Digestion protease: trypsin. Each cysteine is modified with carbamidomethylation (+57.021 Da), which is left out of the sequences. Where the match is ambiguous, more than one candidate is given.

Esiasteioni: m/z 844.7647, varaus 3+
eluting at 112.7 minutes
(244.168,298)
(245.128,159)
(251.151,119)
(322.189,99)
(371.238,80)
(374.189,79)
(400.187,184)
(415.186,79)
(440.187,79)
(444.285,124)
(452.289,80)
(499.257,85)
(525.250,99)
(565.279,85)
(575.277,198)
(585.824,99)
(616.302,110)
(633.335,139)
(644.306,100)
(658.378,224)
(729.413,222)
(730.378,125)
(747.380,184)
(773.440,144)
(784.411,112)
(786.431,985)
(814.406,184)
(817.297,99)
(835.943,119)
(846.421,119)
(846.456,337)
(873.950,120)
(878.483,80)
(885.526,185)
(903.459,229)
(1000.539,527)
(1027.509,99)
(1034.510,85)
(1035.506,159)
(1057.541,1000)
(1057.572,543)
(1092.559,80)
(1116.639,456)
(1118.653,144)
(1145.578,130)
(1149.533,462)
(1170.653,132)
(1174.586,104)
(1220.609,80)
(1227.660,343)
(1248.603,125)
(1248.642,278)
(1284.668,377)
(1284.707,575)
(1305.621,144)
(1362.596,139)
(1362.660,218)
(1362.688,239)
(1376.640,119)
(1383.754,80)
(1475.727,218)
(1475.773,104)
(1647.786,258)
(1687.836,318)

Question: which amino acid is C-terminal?
K = lysine.

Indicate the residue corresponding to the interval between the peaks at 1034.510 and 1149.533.
The residue mass of aspartate (D) is 115.027, which matches the gap of 115.023.

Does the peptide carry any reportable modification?
No, none.

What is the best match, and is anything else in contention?
LHAPDVNVGMDVGGLGDVGADVSLPK
Assignment confidence: 0.99

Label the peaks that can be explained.
1057.541 -> y11; 786.431 -> y8; 1000.539 -> y10; 1149.533 -> b11; 1284.668 -> y14; 1227.660 -> y13; 846.456 -> b8; 244.168 -> y2; 1647.786 -> b17; 903.459 -> b9; 658.378 -> y6; 729.413 -> y7; 1362.660 -> b14; 1475.727 -> b15; 575.277 -> b11²⁺; 747.380 -> b7; 1305.621 -> b13; 633.335 -> b6; 1170.653 -> y12; 1248.603 -> b12; 444.285 -> y4; 251.151 -> b2; 616.302 -> b12-NH3²⁺; 644.306 -> b13-H2O²⁺; 322.189 -> b3; 585.824 -> y12²⁺; 1034.510 -> b10; 1220.609 -> a12; 1383.754 -> y15; 374.189 -> b7²⁺

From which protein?
Uncharacterized protein (D915_000128, A0A4E0RPQ2), residues 324 to 349.

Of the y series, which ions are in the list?
y2, y4, y6, y7, y8, y10, y11, y12, y13, y14 and y15.

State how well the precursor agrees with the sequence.
Expected m/z 844.7636; deviation +1.3 ppm.